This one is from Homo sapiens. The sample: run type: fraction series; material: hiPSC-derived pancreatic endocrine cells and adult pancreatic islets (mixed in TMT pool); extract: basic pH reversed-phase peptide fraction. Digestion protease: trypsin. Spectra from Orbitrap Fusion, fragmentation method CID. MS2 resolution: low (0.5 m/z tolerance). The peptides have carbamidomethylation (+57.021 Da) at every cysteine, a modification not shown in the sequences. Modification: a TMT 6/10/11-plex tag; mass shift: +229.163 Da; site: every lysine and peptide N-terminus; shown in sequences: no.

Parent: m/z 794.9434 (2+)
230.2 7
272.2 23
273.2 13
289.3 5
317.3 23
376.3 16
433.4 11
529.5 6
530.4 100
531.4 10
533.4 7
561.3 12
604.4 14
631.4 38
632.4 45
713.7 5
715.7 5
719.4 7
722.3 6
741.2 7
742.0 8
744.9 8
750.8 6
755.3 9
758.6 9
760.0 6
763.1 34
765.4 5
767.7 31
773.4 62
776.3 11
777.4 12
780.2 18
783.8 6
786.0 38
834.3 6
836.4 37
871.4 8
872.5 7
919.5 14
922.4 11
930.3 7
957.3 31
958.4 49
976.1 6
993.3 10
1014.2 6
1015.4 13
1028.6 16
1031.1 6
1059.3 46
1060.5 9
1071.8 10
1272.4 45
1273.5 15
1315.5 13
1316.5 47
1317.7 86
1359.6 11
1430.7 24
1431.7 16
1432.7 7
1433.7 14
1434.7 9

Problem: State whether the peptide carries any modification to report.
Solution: No, none.

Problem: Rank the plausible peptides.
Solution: SPFAYYTPGK, probability 0.99

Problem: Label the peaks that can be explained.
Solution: 289.3 -> a1 | 317.3 -> b1 | 376.3 -> y1 | 433.4 -> y2 | 530.4 -> y3 | 531.4 -> y3 13C | 533.4 -> a3 | 561.3 -> b3 | 604.4 -> a4 | 631.4 -> y4 | 632.4 -> b4 | 777.4 -> b5-H2O or y5-NH3 | 786.0 -> prec-H2O^2 | 957.3 -> y6 | 958.4 -> b6 | 1028.6 -> y7 | 1272.4 -> y9 | 1273.5 -> y9 13C

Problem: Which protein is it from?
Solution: 17-beta-hydroxysteroid dehydrogenase type 2 (HSD17B2, P37059), residues 333 to 342.

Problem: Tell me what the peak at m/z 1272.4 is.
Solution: At m/z 1272.4 the ion is y9, which denotes the last 9 residues (PFAYYTPGK), charge 1+.